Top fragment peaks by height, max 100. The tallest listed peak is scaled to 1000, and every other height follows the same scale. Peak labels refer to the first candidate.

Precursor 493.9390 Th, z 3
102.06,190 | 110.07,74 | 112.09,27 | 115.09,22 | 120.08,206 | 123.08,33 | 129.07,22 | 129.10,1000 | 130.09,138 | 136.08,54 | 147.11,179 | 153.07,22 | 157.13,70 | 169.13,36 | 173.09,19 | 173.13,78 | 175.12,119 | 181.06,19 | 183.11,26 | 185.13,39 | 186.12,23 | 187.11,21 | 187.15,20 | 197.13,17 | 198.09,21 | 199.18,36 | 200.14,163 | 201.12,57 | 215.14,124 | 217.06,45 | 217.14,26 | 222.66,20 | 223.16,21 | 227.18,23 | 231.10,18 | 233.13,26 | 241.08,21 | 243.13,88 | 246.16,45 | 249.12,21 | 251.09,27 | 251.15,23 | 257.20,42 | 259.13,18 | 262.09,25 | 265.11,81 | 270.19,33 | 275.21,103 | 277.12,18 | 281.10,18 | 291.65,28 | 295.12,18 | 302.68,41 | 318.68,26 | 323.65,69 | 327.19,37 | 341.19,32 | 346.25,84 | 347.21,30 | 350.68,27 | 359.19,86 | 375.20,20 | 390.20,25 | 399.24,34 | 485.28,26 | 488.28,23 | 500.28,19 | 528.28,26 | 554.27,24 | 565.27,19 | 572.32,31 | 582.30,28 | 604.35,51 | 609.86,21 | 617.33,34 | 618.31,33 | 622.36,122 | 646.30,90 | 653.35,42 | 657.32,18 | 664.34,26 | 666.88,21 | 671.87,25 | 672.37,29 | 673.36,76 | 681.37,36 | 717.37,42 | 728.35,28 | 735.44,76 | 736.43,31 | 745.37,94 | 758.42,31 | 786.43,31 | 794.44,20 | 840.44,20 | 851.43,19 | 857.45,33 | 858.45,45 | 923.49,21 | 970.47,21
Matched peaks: 147.11 is y1, 275.21 is y2, 346.25 is y3, 622.36 is y5, 735.44 is y6, 609.86 is y10++, 262.09 is b2, 259.13 is b4++, 646.30 is b5, 323.65 is b5++, 745.37 is b6, 858.45 is b7, 129.10 is y1-H2O, 130.09 is y1-NH3, 257.20 is y2-H2O, 604.35 is y5-H2O, 302.68 is y5-H2O++, 198.09 is b2-CH4SO, 582.30 is b5-CH4SO, 681.37 is b6-CH4SO, 840.44 is b7-H2O, 923.49 is b8-CH4SO, 970.47 is b8-NH3, 717.37 is a6, 347.21 is int FAK, 390.20 is int LEF, 102.06 is immonium E, 112.09 is immonium R-NH3, 120.08 is immonium F
Top candidate: M(ox)NVREVLEFAKK, probability 0.99
Theoretical neutral mass: 1478.7915 Da
Precursor mass error: +2.5 ppm
Explained intensity: 52%
Cleavages seen: 8 of 11
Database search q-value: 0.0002
Protein: Glutamine synthetase (glnA, A0A0K2G9R8)
Taxon: Nitrospira moscoviensis
Order not shown by the fragments: M1-N2, V3-R4, E8-F9

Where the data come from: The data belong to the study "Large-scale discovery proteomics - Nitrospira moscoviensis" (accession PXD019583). Taxon: Nitrospira moscoviensis. Sample conditions: strain: M-1; genome: NZ_CP011801.1; material: cells; medium: NOB mineral salts medium with nitrite; setting: membrane bioreactor, steady state; extract: membrane protein fraction (DDM solubilised). The peptides result from digestion with trypsin. Instrument used: Q Exactive.